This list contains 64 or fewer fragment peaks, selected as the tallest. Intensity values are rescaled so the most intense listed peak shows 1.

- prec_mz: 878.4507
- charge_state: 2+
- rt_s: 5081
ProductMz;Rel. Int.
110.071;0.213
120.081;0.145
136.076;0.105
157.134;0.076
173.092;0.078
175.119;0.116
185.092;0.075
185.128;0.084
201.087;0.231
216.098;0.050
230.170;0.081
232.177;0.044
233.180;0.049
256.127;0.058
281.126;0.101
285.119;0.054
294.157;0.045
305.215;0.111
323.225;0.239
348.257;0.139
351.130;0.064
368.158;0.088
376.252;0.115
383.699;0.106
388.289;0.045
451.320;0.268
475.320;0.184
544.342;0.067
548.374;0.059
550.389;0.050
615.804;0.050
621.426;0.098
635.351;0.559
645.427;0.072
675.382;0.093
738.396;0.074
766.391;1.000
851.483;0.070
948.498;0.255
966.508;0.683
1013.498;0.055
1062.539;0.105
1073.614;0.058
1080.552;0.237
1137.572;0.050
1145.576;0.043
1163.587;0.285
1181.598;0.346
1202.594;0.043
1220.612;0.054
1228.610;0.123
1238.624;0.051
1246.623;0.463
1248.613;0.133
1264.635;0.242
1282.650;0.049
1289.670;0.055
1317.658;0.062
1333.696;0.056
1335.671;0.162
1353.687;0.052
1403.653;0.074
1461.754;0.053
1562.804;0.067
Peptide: (+304.21)-AVC(+57.02)MLSNTTAIAEA
Conf.: confident, 99%
Molecular formula: C67[13C]7H127N17[15N]2O25S2
Calculated mass: 1754.8867 Da
Share of listed intensity explained: 57%
Bonds covered: 9 of 13
Precursor neutral mass: 1754.887 Da
Termini: one end was not made by the enzyme
Residues whose order the peaks leave open: L5-S6, I11-A14
Interpreted peaks: b4 at 766.391; b6 at 966.508; b3 at 635.351; b8 at 1181.598; b8-H2O at 1163.587; b6-H2O at 948.498; b9-H2O at 1264.635; b7 at 1080.552; y2-H2O at 201.087; b2 at 475.320; b10-H2O at 1335.671; a1 at 348.257; b1 at 376.252; tag ion at 305.215; b7-H2O at 1062.539; internal AI at 185.128; internal TA at 173.092; internal AI-CO at 157.134; a4 at 738.396; b10 at 1353.687; internal NT at 216.098; b9 at 1282.650

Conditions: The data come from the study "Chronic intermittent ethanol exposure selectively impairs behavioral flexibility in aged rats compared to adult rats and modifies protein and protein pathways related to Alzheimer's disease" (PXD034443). Sampled organism(s): Rattus norvegicus. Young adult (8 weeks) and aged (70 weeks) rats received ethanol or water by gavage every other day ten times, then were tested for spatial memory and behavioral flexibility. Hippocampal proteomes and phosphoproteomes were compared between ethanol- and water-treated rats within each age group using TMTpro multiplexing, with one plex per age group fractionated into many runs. Recorded for this sample: material: hippocampus; time: aged (70 weeks old at start); tmt mix: ethanol gavage and water gavage rats; fraction: 3. The proteins underwent trypsin digestion. The experiment used Q Exactive HF as its mass spectrometer.